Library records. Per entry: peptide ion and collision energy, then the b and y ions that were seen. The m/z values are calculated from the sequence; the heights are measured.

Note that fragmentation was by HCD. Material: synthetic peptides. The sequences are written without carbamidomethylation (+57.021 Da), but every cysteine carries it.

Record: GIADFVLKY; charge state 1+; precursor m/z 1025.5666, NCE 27
171.1128	3	b2
242.1499	2	b3
310.1761	22	y2
357.1768	18	b4
423.2602	30	y3
504.2453	33	b5
522.3286	14	y4
603.3137	100	b6
669.3970	16	y5
716.3978	35	b7
784.4240	6	y6
844.4927	13	b8
855.4611	7	y7

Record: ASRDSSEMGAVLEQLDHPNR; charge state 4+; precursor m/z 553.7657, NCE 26
175.1190	3	y1
262.1404	1	y4++
367.1592	7	b7++
374.5281	3	y9+++
376.1959	1	y6++
386.2146	14	y3
407.5509	6	y10+++
431.2299	3	y11+++
432.6794	4	b8++
440.2252	7	y7++
450.2371	1	y12+++
461.1902	11	b9++
493.9173	6	y13+++
496.7087	13	b10++
504.7465	32	y8++
517.2365	3	b5
523.2736	11	y4
546.2429	1	b11++
561.2885	90	y9++
604.2686	7	b6
610.8228	54	y10++
638.3005	7	y5
646.3413	24	y11++
674.8521	100	y12++
714.3395	1	y19+++
733.3111	58	b7
740.3723	22	y13++
751.3846	7	y6
864.3516	10	b8
879.4431	6	y7
921.3730	11	b9
992.4102	18	b10
1008.4857	6	y8
1091.4786	4	b11
1121.5698	1	y9

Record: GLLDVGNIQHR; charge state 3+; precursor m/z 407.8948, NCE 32
171.1128	22	b2
175.1190	27	y1
277.1639	3	y4++
284.1969	2	b3
312.1779	25	y2
334.1854	7	y5++
362.6961	29	y6++
412.2303	28	y7++
440.2365	37	y3
469.7438	15	y8++
526.2858	8	y9++
553.3205	20	y4
667.3634	22	y5
724.3849	100	y6
823.4533	22	y7
938.4802	16	y8

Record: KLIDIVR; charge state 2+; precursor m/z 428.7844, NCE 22
175.1190	6	y1
242.1863	13	b2
274.1874	1	y2
355.2704	7	b3
387.2714	15	y3
470.2973	6	b4
502.2984	26	y4
583.3813	1	b5
615.3824	100	y5
682.4498	3	b6
728.4665	93	y6